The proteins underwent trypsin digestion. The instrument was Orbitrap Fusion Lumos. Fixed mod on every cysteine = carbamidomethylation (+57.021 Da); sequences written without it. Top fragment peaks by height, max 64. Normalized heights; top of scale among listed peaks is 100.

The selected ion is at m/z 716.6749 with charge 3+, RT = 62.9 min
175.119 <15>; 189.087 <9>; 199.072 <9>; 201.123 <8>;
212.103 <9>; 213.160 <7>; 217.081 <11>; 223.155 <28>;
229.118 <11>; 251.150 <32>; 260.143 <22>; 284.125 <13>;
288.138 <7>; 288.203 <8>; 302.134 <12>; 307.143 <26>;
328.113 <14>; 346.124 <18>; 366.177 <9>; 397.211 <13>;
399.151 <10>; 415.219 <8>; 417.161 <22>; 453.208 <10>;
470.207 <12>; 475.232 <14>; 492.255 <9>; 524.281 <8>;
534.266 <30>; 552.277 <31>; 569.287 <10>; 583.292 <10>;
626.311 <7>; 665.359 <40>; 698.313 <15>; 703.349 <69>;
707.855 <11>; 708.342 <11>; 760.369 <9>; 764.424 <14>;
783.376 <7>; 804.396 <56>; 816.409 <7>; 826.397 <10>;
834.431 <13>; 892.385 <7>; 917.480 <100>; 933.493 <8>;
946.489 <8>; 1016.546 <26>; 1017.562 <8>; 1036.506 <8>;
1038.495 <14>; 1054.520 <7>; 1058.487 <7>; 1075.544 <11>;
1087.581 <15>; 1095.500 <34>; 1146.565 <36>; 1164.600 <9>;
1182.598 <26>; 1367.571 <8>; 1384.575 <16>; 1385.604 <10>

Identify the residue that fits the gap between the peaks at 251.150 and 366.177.
The distance between the peaks is 115.027, which fits the residue mass of aspartate (D), 115.027.

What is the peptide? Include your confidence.
HLDSVLVCEGPDKDIYCK, probability 0.99

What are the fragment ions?
223.155 a2; 251.150 b2; 284.125 int. EGP; 302.134 int. DSV; 307.143 y2; 366.177 b3; 399.151 int. EGPD; 415.219 int. LDSV; 453.208 b4; 470.207 y3; 524.281 a5; 534.266 b5-H2O; 552.277 b5; 583.292 y4; 665.359 b6; 698.313 y5; 764.424 b7; 783.376 b14++; 826.397 y6; 1038.495 y8; 1095.500 y9; 1367.571 y11-NH3; 1384.575 y11

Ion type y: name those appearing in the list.
y2, y3, y4, y5, y6, y8, y9 and y11.

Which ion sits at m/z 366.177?
The m/z 366.177 peak is b3, meaning the first 3 residues (HLD), charge 1+.

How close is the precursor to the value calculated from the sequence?
The error is +0.1 ppm, given a calculated m/z of 716.6749.

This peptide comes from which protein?
LIM zinc-binding domain-containing protein (g.33742, A0A1B6FUU7, Cuerna arida), residues 148 to 165.